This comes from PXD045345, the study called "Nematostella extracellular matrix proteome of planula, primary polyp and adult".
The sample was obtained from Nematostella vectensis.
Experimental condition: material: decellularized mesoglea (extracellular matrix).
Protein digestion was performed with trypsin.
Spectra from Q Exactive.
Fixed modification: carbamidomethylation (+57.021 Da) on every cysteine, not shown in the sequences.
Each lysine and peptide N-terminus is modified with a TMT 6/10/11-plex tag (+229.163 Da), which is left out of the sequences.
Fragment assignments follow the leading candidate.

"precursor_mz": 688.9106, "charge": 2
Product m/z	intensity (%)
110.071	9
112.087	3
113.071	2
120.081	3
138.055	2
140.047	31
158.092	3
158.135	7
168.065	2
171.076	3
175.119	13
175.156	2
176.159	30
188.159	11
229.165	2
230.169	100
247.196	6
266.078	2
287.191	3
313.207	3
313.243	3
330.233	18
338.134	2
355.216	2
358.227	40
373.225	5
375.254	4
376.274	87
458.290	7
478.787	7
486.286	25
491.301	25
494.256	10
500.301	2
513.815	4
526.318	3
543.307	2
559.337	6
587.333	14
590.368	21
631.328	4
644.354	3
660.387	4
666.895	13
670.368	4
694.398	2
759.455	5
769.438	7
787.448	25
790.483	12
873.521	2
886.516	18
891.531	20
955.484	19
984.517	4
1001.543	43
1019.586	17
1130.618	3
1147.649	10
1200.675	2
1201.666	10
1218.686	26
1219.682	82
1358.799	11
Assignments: {"376.27": "y1 +K", "491.30": "y2 +D", "590.37": "y3 +V", "790.48": "y5 +TV", "891.53": "y6 +T", "1019.59": "y7 +Q", "358.23": "b1 +Q", "486.29": "b2 +Q", "587.33": "b3 +T", "787.45": "b5 +TV", "886.52": "b6 +V", "1001.54": "b7 +D", "873.52": "y6-H2O", "670.37": "b4-H2O", "769.44": "b5-H2O", "984.52": "b7-NH3", "330.23": "a1", "458.29": "a2", "559.34": "a3", "759.46": "a5", "230.17": "cleaved tag"}
Interpretation: QQTTVVDK [99%]
Mods: only the fixed ones; Monoisotopic mass: 1375.8077 Da; Error: -0.7 ppm; Explained intensity: 57%; Backbone bonds with an ion: 6 of 7; Protein: VPS35 endosomal protein-sorting factor-like (NEMVEDRAFT_v1g167661, A7S8D2); Position in protein: 44-51